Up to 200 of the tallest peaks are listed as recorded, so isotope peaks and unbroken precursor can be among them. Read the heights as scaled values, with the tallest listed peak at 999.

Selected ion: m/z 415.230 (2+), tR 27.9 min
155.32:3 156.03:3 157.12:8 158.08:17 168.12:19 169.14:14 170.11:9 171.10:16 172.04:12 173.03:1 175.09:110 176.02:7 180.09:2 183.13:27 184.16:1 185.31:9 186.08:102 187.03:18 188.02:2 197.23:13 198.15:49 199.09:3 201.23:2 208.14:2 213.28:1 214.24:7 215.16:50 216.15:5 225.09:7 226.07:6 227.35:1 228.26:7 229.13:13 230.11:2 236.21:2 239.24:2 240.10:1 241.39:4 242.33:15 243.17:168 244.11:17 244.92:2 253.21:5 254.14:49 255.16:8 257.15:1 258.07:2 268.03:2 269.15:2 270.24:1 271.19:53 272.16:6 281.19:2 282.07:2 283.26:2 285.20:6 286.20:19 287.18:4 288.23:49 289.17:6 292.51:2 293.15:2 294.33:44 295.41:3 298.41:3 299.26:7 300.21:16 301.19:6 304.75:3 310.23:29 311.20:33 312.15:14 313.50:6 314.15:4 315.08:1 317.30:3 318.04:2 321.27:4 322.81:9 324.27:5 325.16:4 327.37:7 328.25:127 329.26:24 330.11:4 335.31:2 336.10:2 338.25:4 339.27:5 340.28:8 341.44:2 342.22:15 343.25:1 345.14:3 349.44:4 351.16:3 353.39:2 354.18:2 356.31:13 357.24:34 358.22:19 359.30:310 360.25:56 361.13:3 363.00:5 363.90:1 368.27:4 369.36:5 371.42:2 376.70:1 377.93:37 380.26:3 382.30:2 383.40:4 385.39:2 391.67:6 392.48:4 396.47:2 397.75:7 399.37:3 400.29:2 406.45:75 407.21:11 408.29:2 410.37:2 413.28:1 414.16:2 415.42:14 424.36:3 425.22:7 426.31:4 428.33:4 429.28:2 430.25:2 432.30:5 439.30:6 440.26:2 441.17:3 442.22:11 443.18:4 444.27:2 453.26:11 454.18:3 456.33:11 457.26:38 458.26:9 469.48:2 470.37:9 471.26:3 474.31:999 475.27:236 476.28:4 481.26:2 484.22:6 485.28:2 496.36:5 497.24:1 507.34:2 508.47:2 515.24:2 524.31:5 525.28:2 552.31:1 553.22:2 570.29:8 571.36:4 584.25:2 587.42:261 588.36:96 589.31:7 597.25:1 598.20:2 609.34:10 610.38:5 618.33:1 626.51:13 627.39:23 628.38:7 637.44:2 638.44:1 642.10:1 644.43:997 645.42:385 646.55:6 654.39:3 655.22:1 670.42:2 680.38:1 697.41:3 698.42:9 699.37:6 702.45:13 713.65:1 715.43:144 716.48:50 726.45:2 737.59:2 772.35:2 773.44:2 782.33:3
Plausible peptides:
* GGAGIDALR [99%]
Modifications: none
Elemental formula: C34H60N12O12
Calculated mass: 828.4454 Da
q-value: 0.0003
Residues whose order the peaks leave open: none
Peaks accounted for: 175.09 y1 | 186.08 b3 | 215.16 a4 | 243.17 b4 | 271.19 y2-NH3 | 288.23 y2 | 294.33 y5++ | 328.25 a5 | 359.30 y3 | 360.25 y3 iso1 | 406.45 prec-H2O++ | 457.26 y4-NH3 | 458.26 y4-NH3 iso1 | 474.31 y4 | 475.27 y4 iso1 | 587.42 y5 | 588.36 y5 iso1 | 644.43 y6 | 645.42 y6 iso1 | 715.43 y7 | 716.48 y7 iso1

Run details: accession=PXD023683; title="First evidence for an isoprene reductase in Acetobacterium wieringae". Cleavage enzyme: trypsin. Spectra were recorded on Orbitrap Fusion Lumos using HCD fragmentation. Fragment masses are of low resolution, good to about 0.5 m/z.